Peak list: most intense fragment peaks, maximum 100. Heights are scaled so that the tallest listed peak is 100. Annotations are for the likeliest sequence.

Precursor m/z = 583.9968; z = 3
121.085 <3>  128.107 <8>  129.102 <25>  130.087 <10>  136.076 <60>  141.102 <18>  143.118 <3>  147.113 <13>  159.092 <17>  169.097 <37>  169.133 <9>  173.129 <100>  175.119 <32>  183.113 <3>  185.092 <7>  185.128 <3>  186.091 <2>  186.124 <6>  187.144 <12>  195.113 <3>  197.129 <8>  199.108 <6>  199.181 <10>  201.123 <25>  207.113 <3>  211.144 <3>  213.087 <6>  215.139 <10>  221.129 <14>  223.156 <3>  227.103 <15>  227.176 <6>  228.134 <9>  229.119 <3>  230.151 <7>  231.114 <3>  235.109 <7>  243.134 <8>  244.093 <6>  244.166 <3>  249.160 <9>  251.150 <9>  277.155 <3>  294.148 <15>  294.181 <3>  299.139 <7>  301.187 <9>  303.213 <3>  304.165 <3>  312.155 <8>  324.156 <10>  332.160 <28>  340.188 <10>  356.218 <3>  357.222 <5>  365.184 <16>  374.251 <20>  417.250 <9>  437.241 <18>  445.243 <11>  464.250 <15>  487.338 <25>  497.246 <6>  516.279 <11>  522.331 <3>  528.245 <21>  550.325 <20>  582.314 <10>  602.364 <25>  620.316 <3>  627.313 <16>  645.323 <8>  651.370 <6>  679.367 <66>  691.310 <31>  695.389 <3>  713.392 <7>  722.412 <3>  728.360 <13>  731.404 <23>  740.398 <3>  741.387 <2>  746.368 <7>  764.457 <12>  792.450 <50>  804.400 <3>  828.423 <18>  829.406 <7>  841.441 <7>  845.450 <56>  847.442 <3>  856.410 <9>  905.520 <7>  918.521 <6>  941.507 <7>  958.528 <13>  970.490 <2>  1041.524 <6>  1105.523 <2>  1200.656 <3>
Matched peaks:
175.12: y1 +R
303.21: y2 +K
374.25: y3 +A
487.34: y4 +I
602.36: y5 +D
731.40: y6 +E
845.45: y7 +N
958.53: y8 +I
1200.66: y10 +EI
195.11: b2 +PP
324.16: b3 +E
437.24: b4 +L
550.33: b5 +L
679.37: b6 +E
792.45: b7 +I
357.22: y3-NH3
713.39: y6-H2O
828.42: y7-NH3
941.51: y8-NH3
522.33: a5
651.37: a6
764.46: a7
340.19: internal-PEL
356.22: internal-ELL
582.31: internal-PELLE
Call: PPELLEIINEDIAKR
Assignment confidence: secure, 99%
Runners-up: -
PTMs: none
Monoisotopic mass: 1748.9672 Da
Precursor error: +0.8 ppm
Matched intensity: 35%
Protein's organism: Homo sapiens
Measured neutral mass: 1748.969 Da
Order not shown by the fragments: none

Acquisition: The sample is from Homo sapiens. Experimental condition: material: cell line; strain: OVCAR5. The data were collected using HCD fragmentation.